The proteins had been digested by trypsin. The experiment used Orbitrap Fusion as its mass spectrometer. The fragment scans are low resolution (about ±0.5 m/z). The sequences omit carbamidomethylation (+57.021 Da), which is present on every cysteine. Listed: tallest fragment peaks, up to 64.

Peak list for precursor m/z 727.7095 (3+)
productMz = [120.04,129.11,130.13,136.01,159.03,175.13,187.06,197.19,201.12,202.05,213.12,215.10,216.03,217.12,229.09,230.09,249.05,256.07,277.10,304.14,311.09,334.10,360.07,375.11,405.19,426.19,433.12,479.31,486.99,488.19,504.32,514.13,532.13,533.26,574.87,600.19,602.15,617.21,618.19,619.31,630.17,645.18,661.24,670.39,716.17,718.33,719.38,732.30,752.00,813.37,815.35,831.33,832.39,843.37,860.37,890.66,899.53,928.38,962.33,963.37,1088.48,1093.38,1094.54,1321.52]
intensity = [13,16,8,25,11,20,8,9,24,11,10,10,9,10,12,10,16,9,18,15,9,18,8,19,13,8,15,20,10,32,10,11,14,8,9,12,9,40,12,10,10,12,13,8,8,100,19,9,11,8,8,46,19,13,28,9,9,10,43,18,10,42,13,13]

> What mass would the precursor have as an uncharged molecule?
In daltons, 2180.107, from (m/z − 1.00728) × 3.

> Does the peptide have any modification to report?
The answer is no.

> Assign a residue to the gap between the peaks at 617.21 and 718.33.
Delta = 101.12; match: threonine (T) (residue mass 101.05).

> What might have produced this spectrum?
- LYGVVLSQPMMMITELAER [0.99]

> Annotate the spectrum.
136.01,Imm-Y
175.13,y1
249.05,a2
277.10,b2
304.14,y2
334.10,b3
375.11,y3
405.19,a4
433.12,b4
479.31,b9^2
488.19,y4
514.13,b5-H2O
532.13,b5
600.19,y5-NH3
617.21,y5
618.19,y5+i
645.18,b6
661.24,y11^2
718.33,y6
719.38,y6+i
732.30,b7 or b13^2
813.37,y7-H2O
831.33,y7
832.39,y7+i
843.37,b8-NH3
860.37,b8
962.33,y8
963.37,y8+i
1088.48,b10
1093.38,y9
1094.54,y9+i
1321.52,y11

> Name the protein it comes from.
Activated Cdc42 kinase Ack (Ack, Q9VZI2, Drosophila melanogaster), residues 190 to 208.

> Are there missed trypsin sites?
Zero missed sites.

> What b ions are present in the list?
b2, b3, b4, b5, b6, b8, b9 and b10.

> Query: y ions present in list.
y1, y2, y3, y4, y5, y6, y7, y8, y9 and y11.